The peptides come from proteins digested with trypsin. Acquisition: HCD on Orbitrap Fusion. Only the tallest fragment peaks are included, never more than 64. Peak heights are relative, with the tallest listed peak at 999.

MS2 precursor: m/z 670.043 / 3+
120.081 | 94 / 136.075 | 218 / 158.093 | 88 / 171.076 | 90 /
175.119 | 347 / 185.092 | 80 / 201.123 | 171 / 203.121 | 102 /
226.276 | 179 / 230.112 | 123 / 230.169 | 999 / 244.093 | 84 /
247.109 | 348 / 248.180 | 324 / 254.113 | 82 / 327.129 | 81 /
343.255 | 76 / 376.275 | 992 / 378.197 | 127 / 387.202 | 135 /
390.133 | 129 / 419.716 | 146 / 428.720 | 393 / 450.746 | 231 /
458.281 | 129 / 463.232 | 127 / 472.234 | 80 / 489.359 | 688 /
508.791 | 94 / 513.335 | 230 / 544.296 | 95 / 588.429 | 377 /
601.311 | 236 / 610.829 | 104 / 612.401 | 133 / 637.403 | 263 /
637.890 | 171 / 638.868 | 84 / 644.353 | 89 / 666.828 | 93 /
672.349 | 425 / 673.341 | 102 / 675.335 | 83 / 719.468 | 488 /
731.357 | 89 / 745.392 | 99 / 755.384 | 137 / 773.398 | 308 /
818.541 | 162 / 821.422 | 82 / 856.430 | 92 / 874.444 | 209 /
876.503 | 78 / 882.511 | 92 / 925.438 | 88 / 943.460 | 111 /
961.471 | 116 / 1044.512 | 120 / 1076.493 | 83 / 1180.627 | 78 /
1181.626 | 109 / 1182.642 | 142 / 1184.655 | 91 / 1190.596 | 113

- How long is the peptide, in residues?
  Peptide length = 16 residues.

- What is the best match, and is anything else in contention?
  * (tmt)-AEGGGATTSTQVMVIK(tmt) (confidence 99%)

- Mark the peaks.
  376.275 y1; 489.359 y2; 588.429 y3; 719.468 y4; 818.541 y5; 544.296 b4; 601.311 b5; 672.349 b6; 773.398 b7; 874.444 b8; 961.471 b9; 1190.596 b11; 755.384 b7-H2O; 856.430 b8-H2O; 943.460 b9-H2O; 1044.512 b10-H2O; 644.353 a6; 230.112 int(GAT); 244.093 int(EGG); 230.169 whole tag

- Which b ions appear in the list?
  b4, b5, b6, b7, b8, b9 and b11.

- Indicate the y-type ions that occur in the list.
  y1, y2, y3, y4 and y5.